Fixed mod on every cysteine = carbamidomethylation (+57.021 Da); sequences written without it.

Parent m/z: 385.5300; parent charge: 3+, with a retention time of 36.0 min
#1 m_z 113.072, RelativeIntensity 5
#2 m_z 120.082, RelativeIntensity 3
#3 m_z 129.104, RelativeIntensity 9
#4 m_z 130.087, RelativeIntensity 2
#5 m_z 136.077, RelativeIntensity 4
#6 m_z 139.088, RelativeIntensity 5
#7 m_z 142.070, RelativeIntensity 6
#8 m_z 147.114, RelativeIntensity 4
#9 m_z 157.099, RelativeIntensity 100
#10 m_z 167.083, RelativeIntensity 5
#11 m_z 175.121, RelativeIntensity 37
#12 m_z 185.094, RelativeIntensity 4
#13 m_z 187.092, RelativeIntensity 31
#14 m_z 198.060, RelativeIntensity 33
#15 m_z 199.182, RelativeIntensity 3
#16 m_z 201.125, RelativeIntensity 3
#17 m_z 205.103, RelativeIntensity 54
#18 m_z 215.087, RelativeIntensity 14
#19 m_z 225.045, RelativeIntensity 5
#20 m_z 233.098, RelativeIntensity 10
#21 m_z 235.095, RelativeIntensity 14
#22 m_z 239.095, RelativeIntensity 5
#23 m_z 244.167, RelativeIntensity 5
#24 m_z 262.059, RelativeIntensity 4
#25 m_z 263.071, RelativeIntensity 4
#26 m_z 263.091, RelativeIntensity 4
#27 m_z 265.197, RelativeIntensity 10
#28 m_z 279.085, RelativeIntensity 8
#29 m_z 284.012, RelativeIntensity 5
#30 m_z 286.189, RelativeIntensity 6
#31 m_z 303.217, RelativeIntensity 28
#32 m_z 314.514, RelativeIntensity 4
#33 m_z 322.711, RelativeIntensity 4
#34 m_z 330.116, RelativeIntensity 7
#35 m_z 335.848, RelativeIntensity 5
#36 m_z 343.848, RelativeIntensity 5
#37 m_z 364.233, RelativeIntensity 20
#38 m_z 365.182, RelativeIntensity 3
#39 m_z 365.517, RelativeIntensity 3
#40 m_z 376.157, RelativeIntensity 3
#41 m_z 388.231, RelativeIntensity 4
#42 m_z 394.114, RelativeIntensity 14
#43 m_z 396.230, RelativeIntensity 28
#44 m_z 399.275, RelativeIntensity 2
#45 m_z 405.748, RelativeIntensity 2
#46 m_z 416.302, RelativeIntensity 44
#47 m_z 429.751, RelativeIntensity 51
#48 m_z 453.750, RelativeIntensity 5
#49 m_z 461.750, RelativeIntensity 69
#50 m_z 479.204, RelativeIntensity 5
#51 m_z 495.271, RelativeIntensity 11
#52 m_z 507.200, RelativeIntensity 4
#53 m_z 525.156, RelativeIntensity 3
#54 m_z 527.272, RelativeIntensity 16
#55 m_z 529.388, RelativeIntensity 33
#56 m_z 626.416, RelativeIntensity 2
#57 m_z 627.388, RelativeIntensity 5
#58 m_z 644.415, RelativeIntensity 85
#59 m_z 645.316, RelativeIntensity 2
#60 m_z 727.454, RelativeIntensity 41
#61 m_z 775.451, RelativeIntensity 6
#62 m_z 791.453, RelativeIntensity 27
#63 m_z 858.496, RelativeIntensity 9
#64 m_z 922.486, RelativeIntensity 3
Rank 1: TMMM(ox)DIIKR
Confidence: 85%
Modifications: oxidation on M4
Chemical formula: C47H87N13O14S3
Precursor error: +2.1 ppm
Explained intensity: 69%
Precursor neutral mass: 1153.568 Da
Residues whose order the peaks leave open: none
Fragment annotation:
644.415 → y5
461.750 → y7²⁺
205.103 → a2
429.751 → y7-CH4SO²⁺
416.302 → y3
727.454 → y6-CH4SO
175.121 → y1
529.388 → y4
396.230 → y6²⁺
303.217 → y2
791.453 → y6
364.233 → y6-CH4SO²⁺
527.272 → y8²⁺
215.087 → b2-H2O
394.114 → internal MM(ox)D
235.095 → internal MM-CO
495.271 → y8-CH4SO²⁺
233.098 → b2
265.197 → y4²⁺
858.496 → y7-CH4SO
279.085 → internal MM(ox)
286.189 → y2-NH3
627.388 → y5-NH3
263.091 → internal MM
507.200 → internal MM(ox)DI
263.071 → internal M(ox)D
322.711 → y5²⁺
525.156 → internal MMM(ox)D
922.486 → y7
376.157 → internal M(ox)DI
399.275 → y3-NH3

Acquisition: The origin of the sample is Homo sapiens. Proteins were digested with trypsin. Fragmentation used: HCD.